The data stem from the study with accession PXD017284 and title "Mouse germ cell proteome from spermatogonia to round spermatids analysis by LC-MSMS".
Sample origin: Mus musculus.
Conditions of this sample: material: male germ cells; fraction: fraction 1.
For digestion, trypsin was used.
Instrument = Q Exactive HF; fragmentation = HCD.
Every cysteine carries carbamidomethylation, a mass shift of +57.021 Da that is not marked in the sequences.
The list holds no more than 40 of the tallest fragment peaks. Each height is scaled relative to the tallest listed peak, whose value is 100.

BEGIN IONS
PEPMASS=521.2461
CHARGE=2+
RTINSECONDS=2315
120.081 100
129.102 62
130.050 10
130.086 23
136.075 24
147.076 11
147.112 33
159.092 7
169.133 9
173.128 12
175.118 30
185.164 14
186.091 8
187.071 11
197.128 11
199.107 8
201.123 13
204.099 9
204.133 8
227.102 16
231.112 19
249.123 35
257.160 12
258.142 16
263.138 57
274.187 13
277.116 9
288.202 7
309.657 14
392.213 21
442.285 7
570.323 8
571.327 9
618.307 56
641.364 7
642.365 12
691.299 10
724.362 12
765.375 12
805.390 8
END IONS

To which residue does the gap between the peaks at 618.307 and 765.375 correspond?
The peaks are 147.068 apart, matching phenylalanine (F) with residue mass 147.068.

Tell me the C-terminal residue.
It is lysine (K).

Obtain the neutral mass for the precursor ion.
1040.478 Da, calculated as (m/z − 1.00728) × 2.

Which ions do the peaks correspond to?
y1	147.11
y4	392.21
y6	618.31
y6^2	309.66
y7	765.38
b2	277.12
y1-H2O	129.10
y1-NH3	130.09
a2	249.12
Imm-F	120.08

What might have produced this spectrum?
EFFPESGTK
Certainty: 0.99

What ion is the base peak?
Assignment for m/z 120.081: Imm-F, i.e. the immonium ion of phenylalanine.